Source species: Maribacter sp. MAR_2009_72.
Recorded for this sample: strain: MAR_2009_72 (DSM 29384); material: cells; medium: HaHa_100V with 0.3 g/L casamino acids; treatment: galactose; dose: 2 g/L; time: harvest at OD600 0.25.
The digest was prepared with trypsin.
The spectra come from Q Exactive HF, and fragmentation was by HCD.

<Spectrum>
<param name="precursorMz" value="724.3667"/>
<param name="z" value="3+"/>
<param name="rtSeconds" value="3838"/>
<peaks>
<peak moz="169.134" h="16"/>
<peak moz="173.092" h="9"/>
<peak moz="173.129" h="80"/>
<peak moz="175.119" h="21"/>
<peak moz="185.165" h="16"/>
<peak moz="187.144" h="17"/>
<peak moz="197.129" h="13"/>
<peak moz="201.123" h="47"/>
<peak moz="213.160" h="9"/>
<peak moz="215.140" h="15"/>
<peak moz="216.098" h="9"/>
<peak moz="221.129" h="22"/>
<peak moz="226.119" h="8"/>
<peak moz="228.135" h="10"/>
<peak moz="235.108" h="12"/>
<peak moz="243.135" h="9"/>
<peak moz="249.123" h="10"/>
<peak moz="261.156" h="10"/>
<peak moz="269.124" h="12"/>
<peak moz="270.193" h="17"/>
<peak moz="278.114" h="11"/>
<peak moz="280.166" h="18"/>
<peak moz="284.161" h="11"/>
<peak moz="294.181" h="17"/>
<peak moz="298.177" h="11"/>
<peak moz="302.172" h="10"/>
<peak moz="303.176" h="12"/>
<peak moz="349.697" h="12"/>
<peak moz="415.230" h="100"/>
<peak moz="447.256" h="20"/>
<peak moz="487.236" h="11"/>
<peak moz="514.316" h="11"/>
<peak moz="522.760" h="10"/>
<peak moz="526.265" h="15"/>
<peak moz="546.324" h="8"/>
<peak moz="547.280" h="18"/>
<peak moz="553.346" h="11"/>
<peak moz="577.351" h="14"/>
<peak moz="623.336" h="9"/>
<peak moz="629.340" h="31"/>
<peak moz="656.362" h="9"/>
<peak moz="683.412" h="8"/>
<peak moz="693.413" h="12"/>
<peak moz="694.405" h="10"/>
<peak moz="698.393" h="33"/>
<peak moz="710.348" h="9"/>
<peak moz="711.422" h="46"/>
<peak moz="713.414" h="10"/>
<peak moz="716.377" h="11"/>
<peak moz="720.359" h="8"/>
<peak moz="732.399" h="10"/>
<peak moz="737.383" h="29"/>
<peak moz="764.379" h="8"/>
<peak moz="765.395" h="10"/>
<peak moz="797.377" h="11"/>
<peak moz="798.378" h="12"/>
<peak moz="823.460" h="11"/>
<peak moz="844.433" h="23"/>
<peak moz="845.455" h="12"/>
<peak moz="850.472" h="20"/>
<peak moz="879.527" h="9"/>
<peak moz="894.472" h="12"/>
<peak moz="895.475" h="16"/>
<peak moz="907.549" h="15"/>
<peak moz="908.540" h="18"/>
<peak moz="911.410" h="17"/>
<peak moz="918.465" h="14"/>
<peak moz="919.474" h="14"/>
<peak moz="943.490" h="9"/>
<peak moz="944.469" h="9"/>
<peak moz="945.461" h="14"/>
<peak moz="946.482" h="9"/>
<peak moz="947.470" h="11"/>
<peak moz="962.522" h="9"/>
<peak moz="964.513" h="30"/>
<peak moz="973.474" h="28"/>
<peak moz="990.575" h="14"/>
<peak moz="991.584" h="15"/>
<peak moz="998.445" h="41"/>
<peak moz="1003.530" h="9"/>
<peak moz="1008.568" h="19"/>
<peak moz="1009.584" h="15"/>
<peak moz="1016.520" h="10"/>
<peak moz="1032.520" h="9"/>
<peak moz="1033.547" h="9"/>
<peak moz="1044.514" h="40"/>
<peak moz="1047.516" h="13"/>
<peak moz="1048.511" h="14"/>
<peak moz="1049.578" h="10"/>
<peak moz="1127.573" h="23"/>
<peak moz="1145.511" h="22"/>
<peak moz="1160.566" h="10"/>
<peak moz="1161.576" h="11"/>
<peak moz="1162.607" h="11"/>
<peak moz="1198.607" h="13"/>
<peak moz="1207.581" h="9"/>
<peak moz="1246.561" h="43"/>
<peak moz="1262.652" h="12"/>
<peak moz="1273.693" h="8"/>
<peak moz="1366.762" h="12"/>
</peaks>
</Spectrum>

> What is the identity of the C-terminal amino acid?
Lysine [K].

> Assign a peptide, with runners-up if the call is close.
RLPFN(deam)SQEAYNLNSEIFK
Assignment confidence: very high, 99%
Other candidates: none found

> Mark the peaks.
294.181 (y2); 623.336 (y5); 737.383 (y6); 850.472 (y7); 964.513 (y8); 1127.573 (y9); 1198.607 (y10); 270.193 (b2); 514.316 (b4); 629.340 (b5); 716.377 (b6); 844.433 (b7); 973.474 (b8); 487.236 (b8^2); 1044.514 (b9); 522.760 (b9^2); 1207.581 (b10); 720.359 (y6-NH3); 175.119 (b3-H2O^2); 1016.520 (a9)

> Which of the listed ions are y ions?
y2, y5, y6, y7, y8, y9 and y10.

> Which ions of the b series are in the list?
b2, b4, b5, b6, b7, b8, b9 and b10.

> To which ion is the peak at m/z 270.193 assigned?
The peak at m/z 270.193 is the ion b2, which here means the first 2 residues (RL), charge 1+.